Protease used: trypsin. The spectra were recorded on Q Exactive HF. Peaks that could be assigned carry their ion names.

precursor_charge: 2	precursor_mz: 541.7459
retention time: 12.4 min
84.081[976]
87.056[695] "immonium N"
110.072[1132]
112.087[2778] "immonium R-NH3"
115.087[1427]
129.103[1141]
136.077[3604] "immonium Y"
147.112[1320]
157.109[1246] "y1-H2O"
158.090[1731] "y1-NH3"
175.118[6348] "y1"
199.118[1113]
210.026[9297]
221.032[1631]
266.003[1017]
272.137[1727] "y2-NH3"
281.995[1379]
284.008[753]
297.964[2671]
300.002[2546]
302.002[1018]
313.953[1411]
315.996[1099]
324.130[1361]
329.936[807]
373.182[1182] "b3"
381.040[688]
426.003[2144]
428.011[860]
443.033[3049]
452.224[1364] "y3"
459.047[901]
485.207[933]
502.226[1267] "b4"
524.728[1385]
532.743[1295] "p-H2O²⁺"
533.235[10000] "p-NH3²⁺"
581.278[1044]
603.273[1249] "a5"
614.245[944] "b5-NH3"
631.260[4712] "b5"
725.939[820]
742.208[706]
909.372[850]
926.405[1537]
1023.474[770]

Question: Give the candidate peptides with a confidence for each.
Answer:
1) RSEEEYNR (high, 98%)

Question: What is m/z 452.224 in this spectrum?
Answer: The peak at m/z 452.224 is the ion y3, which here means the last 3 residues (YNR), charge 1+.

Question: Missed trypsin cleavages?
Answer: Yes, 1; the enzyme did not cut after R1.